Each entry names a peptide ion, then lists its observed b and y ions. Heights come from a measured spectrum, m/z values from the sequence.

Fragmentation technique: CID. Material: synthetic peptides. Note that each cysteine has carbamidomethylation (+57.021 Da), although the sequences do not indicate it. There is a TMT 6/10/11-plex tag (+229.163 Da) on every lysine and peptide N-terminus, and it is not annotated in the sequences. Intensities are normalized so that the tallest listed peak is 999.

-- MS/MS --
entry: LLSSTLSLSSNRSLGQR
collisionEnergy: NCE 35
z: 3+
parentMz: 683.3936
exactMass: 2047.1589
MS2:
303.18 19 (y2)
343.25 351 (b1)
358.71 37 (y6++)
360.20 74 (y3)
415.73 37 (y7++)
456.34 204 (b2)
459.25 74 (y8++)
473.28 240 (y4)
502.77 55 (y9++)
543.37 185 (b3)
559.31 74 (y10++)
560.32 296 (y5)
602.82 111 (y11++)
630.40 204 (b4)
659.37 185 (y12++)
709.89 92 (y13++)
716.42 74 (y6)
731.45 389 (b5)
744.93 278 (b12++)
753.41 204 (y14++)
788.45 259 (b13++)
796.92 278 (y15++)
830.46 111 (y7)
844.53 462 (b6)
853.46 666 (y16++)
873.50 296 (b15++)
917.49 19 (y8)
931.57 259 (b7)
937.53 999 (b16++)
1004.52 19 (y9)
1044.65 37 (b8)
1117.61 19 (y10)
1131.68 37 (b9)

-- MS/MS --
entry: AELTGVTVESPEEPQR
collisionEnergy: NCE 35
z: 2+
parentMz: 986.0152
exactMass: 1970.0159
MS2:
301.21 70 (b1)
400.23 350 (y3)
430.25 410 (b2)
529.27 280 (y4)
543.33 280 (b3)
644.38 270 (b4)
658.32 20 (y5)
701.40 470 (b5)
755.37 310 (y6)
771.39 20 (y14++)
800.47 609 (b6)
842.40 999 (y7)
901.52 290 (b7)
971.44 80 (y8)
1000.59 180 (b8)
1070.51 260 (y9)
1129.63 759 (b9)
1171.56 819 (y10)
1216.66 360 (b10)
1270.63 170 (y11)
1327.65 609 (y12)
1428.70 539 (y13)
1442.76 250 (b12)
1541.78 300 (y14)
1571.80 360 (b13)
1670.82 180 (y15)
1796.91 60 (b15)

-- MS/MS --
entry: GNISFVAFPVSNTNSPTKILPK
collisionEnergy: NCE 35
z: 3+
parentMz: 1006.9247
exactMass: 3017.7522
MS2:
376.28 110 (y1)
401.23 110 (b2)
473.33 819 (y2)
514.32 120 (b3)
528.88 70 (y5++)
579.40 10 (y6++)
586.41 190 (y3)
601.35 160 (b4)
627.93 210 (y7++)
671.45 210 (y8++)
699.50 120 (y4)
728.47 120 (y9++)
748.42 280 (b5)
778.99 120 (y10++)
836.01 90 (y11++)
847.49 430 (b6)
879.53 220 (y12++)
918.52 569 (b7)
929.06 50 (y13++)
977.59 929 (y14++)
1051.12 350 (y15++)
1056.75 30 (y5)
1065.59 719 (b8)
1086.64 370 (y16++)
1136.18 130 (y17++)
1157.80 40 (y6)
1160.64 300 (b18++)
1209.71 100 (y18++)
1217.18 529 (b19++)
1253.23 280 (y19++)
1254.85 210 (y7)
1261.71 130 (b10)
1273.72 999 (b20++)
1309.77 50 (y20++)
1322.25 50 (b21++)
1341.89 80 (y8)
1348.75 40 (b11)
1366.79 50 (y21++)
1455.93 90 (y9)
1462.79 50 (b12)
1556.98 20 (y10)
1563.84 20 (b13)
1671.02 10 (y11)
1677.88 40 (b14)
1758.05 40 (y12)
1764.91 40 (b15)
1857.12 20 (y13)
1954.17 60 (y14)
1963.01 10 (b17)

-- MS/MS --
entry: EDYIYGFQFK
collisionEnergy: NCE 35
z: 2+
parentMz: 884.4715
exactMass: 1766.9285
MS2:
359.21 150 (b1)
376.28 190 (y1)
474.24 999 (b2)
523.34 260 (y2)
637.30 549 (b3)
651.40 220 (y3)
750.39 629 (b4)
798.47 150 (y4)
855.49 569 (y5)
913.45 350 (b5)
970.47 180 (b6)
1018.56 729 (y6)
1117.54 190 (b7)
1131.64 240 (y7)
1245.60 190 (b8)
1294.70 769 (y8)
1392.67 160 (b9)
1409.73 170 (y9)

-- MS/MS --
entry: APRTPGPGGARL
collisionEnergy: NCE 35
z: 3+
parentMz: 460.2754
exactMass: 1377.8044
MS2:
277.68 749 (b3++)
285.67 500 (y6++)
301.21 500 (b1)
314.18 500 (y7++)
328.21 500 (b4++)
362.71 500 (y8++)
405.25 250 (b6++)
510.79 500 (b9++)
539.81 500 (y11++)
546.31 999 (b10++)
554.36 250 (b3)
570.34 749 (y6)
627.36 500 (y7)
724.41 749 (y8)